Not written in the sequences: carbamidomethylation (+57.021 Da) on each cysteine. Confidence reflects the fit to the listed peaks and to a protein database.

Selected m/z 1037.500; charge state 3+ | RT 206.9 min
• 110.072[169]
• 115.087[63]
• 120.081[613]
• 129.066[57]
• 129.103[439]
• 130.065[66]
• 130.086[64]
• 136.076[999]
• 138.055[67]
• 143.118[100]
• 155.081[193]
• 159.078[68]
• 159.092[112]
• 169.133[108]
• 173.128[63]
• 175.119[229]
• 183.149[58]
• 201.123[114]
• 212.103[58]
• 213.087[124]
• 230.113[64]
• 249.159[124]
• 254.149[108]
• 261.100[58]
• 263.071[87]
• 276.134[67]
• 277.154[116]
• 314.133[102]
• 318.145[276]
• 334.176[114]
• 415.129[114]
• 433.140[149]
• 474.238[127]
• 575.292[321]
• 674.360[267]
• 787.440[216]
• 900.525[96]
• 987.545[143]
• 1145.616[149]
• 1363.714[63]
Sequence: ATYIGTSNWSGNYFTETAGTSLLVTQNGR at M+1
Chance of being right: 75%
Alternatives: ATYIGTSNWSGN(+0.98)YFTETAGTSLLVTQNGR, probability 5%; ATYIGTSN(+0.98)WSGNYFTETAGTSLLVTQNGR, probability 5%
Protein's organism: Homo sapiens; Neutral mass: 3109.478 Da (M+1 peak)
Fragment matches under the best match: imm F at 120.08, int(AG) at 129.07, imm Y at 136.08, b2-H2O at 155.08, int(GT) at 159.08, imm W at 159.09, int(SL-CO) at 173.13, y1 at 175.12, int(SL) at 201.12, int(TQ-H2O) at 212.10, int(TQ) at 230.11, int(YI-CO) at 249.16, int(YI) at 277.15, b3-H2O at 318.15, int(YIG) at 334.18, y4 at 474.24, y5 at 575.29, y6 at 674.36, y7 at 787.44, y8 at 900.53, y9 at 987.55, y11 at 1145.62

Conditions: Origin (species): Homo sapiens. Conditions of this sample: strain: HUVEC (primary human umbilical vein endothelial cells); material: endothelial cells; extract: cytoplasmic protein fraction; treatment: untreated control; method: Q Exactive, data-dependent acquisition, label-free. Digestion was done with trypsin. The spectra were recorded with HCD fragmentation.